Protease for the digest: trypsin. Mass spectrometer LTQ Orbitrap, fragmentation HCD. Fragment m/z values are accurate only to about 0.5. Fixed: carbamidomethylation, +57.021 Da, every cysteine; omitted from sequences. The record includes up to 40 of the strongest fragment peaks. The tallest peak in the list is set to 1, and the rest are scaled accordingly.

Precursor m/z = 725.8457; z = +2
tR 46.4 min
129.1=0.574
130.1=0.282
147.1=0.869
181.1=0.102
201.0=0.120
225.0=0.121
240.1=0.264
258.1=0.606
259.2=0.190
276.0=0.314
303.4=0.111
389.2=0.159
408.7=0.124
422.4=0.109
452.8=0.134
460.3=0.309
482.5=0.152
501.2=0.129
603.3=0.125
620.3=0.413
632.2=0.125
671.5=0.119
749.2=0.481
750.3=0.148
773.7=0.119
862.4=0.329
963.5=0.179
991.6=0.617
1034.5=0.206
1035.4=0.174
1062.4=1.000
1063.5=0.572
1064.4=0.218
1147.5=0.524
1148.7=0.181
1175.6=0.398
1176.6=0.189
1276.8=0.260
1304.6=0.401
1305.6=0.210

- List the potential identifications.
  STRCDEIEALEK
Probability correct: 99%
Lower-ranked matches: n/a

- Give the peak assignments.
  129.1 = y1-18 | 147.1 = y1 | 258.1 = y2-18 | 276.0 = y2 | 389.2 = y3 | 460.3 = y4 | 603.3 = b5-17 | 620.3 = b5 | 632.2 = y10^2 | 749.2 = b6 | 750.3 = b6 M+1 | 862.4 = b7 | 991.6 = b8 | 1034.5 = a9 | 1062.4 = b9 | 1063.5 = b9 M+1 | 1175.6 = b10 | 1176.6 = b10 M+1 | 1304.6 = b11 | 1305.6 = b11 M+1

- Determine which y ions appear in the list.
  y1, y2, y3, y4 and y10.

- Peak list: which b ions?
  b5, b6, b7, b8, b9, b10 and b11.

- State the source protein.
  Integrin beta (itgb1b, Q3YAA0), residues 58 to 69.